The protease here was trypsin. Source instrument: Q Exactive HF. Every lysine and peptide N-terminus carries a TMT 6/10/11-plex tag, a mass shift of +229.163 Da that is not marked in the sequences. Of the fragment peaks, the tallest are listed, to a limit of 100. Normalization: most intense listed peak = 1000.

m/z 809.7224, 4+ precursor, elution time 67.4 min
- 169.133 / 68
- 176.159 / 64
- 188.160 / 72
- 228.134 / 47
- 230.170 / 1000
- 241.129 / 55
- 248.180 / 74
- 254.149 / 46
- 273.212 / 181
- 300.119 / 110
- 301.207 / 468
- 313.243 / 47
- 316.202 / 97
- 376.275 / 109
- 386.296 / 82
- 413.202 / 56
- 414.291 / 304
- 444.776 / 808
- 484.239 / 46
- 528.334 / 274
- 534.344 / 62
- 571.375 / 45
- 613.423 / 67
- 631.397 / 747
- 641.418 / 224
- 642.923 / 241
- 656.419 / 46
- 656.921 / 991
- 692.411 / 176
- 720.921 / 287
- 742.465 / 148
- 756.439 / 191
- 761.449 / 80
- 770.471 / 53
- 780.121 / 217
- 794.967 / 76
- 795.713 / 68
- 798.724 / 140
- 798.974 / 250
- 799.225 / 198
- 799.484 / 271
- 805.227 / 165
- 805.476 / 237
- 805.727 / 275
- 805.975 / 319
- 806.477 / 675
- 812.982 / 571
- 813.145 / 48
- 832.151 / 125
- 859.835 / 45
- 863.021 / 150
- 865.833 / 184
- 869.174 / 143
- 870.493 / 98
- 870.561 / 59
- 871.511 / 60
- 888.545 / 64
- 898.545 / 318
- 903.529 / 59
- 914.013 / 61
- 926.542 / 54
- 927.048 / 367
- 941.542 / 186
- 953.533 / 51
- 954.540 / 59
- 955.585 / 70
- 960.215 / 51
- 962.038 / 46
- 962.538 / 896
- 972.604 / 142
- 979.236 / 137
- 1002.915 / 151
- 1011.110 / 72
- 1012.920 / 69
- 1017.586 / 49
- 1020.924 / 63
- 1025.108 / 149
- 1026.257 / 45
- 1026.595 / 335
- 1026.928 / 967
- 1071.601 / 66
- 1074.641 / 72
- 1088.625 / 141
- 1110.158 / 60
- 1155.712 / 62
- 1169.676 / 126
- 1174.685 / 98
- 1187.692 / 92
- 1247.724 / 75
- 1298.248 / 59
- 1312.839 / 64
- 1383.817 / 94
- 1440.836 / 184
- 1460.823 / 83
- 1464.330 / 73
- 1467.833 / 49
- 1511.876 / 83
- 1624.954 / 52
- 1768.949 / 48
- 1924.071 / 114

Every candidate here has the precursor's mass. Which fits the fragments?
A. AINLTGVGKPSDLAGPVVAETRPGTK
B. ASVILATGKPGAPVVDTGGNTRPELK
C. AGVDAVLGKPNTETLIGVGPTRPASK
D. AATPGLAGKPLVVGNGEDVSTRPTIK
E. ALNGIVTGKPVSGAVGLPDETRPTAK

Answer A: AINLTGVGKPSDLAGPVVAETRPGTK. Matches (b and y ions) = 48 for A, 4 for B, 13 for C, 3 for D and 16 for E.

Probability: 99%
Interpreted peaks:
230.170: whole tag
656.921: b(9)(2+)
962.538: y(17)(2+)
444.776: y(6)(2+)
631.397: y(4)
806.477: b(12)(2+)
812.982: y(14)(2+)
301.207: b(1)
927.048: b(15)(2+)
805.975: precursor-NH3(4+)+2i
414.291: b(2)
720.921: y(12)(2+)
805.727: precursor-NH3(4+)+i
528.334: b(3)
799.484: b(6)
805.476: precursor-NH3(4+)
641.418: b(4)
780.121: y(19)(3+)
756.439: y(13)(2+)
941.542: y(24)(3+)
1440.836: y(12)
865.833: y(22)(3+)
273.212: a(1)
692.411: y(11)(2+)
805.227: precursor-H2O(4+)
863.021: b(13)(2+)
1025.108: b(17)(2+)
742.465: b(5)
869.174: b(22)(3+)
1088.625: y(8)
979.236: y(25)(3+)
1169.676: y(19)(2+)
832.151: y(21)(3+)
1924.071: y(17)
300.119: int PSD
376.275: y(1)
870.493: y(15)(2+)
1174.685: b(20)(2+)
316.202: y(4)(2+)
1383.817: y(11)
1187.692: y(9)
1511.876: y(13)
386.296: a(2)
1247.724: y(21)(2+)
1074.641: b(18)(2+)
955.585: b(8)
613.423: a(4)
1071.601: y(8)-NH3
1312.839: b(9)
888.545: y(6)
534.344: y(3)
914.013: y(16)(2+)
871.511: y(6)-NH3
1110.158: b(19)(2+)
903.529: y(23)(3+)
1298.248: y(22)(2+)
413.202: int PSDL
770.471: y(5)-NH3
1624.954: y(14)
953.533: y(17)-H2O(2+)
1017.586: y(7)
813.145: y(20)(3+)
228.134: int IN
484.239: int PSDLA
254.149: int GPV
571.375: int GVGK